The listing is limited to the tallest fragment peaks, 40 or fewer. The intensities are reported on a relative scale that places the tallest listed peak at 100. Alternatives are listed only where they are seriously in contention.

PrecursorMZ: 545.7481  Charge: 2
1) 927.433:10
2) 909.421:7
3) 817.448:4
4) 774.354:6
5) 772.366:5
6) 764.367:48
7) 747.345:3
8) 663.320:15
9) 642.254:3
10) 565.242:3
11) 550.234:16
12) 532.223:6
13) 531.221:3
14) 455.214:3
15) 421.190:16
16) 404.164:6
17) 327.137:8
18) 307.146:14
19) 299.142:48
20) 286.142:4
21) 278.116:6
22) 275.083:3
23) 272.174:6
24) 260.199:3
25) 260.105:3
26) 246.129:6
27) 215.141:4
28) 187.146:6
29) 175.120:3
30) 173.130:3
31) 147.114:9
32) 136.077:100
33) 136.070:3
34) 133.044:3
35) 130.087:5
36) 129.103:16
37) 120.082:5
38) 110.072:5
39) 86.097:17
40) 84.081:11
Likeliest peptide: YYTLENC[Carbamidomethyl]K (99%)
Chemical formula: C48H71N11O16S
Error: +1.4 ppm
Neutral mass: 1089.482 Da
Residues whose order the peaks leave open: none
Ion assignments: 84.081 imm K-NH3 | 86.097 imm L/I | 129.103 y1-H2O | 130.087 y1-NH3 | 133.044 imm C(cam) | 136.077 imm Y | 147.114 y1 | 187.146 int TL-CO | 215.141 int TL | 275.083 int NC[Carbamidomethyl] | 299.142 a2 | 307.146 y2 | 327.137 b2 | 404.164 y3-NH3 | 421.190 y3 | 455.214 y7-H2O(2+) | 532.223 y4-H2O | 550.234 y4 | 663.320 y5 | 747.345 y6-NH3 | 764.367 y6 | 909.421 y7-H2O | 927.433 y7

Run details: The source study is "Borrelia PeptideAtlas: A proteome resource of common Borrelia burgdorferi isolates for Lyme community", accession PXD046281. Taxonomy: Borreliella burgdorferi. Sample details: run type: fraction series; strain: B31-5A4; extract: total proteome, high pH reversed-phase fractionation; fraction: fraction 11.